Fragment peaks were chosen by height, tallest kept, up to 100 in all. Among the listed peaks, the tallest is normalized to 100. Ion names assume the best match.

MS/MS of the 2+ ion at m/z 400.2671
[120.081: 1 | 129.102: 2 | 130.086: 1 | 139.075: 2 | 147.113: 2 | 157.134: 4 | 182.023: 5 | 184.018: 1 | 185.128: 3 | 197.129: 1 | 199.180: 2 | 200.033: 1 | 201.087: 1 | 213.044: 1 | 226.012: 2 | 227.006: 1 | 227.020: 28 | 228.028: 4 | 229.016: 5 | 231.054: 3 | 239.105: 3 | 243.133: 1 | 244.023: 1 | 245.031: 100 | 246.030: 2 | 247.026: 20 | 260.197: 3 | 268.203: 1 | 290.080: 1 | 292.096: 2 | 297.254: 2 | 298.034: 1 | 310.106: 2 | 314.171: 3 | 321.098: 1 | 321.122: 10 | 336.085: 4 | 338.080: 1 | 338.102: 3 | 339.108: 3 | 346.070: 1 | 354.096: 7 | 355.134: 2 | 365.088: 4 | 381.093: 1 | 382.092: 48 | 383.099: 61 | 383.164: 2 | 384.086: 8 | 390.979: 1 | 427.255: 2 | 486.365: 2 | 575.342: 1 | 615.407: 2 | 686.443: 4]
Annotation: 147.113 [y1 +K]; 260.197 [y2 +L]; 486.365 [y4 +IL]; 615.407 [y5 +E]; 686.443 [y6 +A]; 185.128 [b2 +LA]; 314.171 [b3 +E]; 427.255 [b4 +I]; 129.102 [y1-18]; 130.086 [y1-17]; 157.134 [a2]
Match: LAEILLK, very likely, 90%
Calculated monoisotopic mass: 798.5215 Da
Error: -2.3 ppm
Intensity explained: 7%
Cleavages seen: 6 of 6
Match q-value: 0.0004
Termini: one end was not made by the enzyme

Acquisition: Taxon: Homo sapiens. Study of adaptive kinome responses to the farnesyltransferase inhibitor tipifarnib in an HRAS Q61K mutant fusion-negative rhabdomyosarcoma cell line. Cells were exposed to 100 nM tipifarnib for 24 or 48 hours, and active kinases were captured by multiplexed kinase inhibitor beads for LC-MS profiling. Conditions of this sample: strain: SMS-CTR; material: rhabdomyosarcoma cell line; genotype: HRAS Q61K mutant; extract: multiplexed kinase inhibitor bead enrichment. Digestion was done with trypsin. Precursors were fragmented using HCD; instrument: Q Exactive HF.